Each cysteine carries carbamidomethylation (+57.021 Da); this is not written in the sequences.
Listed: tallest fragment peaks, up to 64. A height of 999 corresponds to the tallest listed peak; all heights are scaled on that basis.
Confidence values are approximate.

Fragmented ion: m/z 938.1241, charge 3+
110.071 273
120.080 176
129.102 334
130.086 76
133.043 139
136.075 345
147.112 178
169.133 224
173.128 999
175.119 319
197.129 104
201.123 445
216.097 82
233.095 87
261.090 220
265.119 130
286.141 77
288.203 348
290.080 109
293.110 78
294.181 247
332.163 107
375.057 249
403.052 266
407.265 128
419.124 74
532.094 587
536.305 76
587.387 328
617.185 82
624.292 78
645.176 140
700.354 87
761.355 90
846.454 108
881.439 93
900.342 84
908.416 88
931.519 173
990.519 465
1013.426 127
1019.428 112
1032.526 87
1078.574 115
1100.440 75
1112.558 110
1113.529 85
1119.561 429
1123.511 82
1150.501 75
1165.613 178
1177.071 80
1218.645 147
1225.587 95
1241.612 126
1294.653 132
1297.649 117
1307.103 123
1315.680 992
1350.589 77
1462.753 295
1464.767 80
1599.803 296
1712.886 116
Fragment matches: 173.128 a2, 1315.680 y13, 990.519 y10, 201.123 b2, 1119.561 y11, 288.203 y2, 587.387 y5, 175.119 y1, 1599.803 y15, 1462.753 y14, 110.071 H immonium, 169.133 int(PV-CO), 261.090 int(ME), 120.080 F immonium, 1218.645 y12, 133.043 C(cam) immonium, 1712.886 y16, 290.080 int(EC), 846.454 y8, 332.163 b3, 197.129 int(PV), 233.095 int(ME-CO), 286.141 int(VEG), 1350.589 b12, 1100.440 b10, 419.124 int(EEC)
Rank 1: SIMEECGGVHIHFPVEGSGSDTVVIR
Certainty: high, 90%
Elemental formula: C120H190N34O40S2
Calculated mass: 2811.3320 Da
Mass error: +6.6 ppm
Share of listed intensity explained: 57%
Bonds covered: 13 of 25
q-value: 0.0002
Source protein: Vigilin (HDLBP, Q00341)
Protein's organism: Homo sapiens
Neutral mass: 2811.350 Da

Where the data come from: This sample is of Homo sapiens origin. Conditions of this sample: strain: HEK293T; material: cells; genotype: overexpression of Flag-tagged Amuc_2172; treatment: bait: Flag-Amuc_2172; extract: anti-Flag immunoprecipitation. The sample was digested using trypsin. Acquisition details: instrument Orbitrap Fusion Lumos, fragmentation HCD.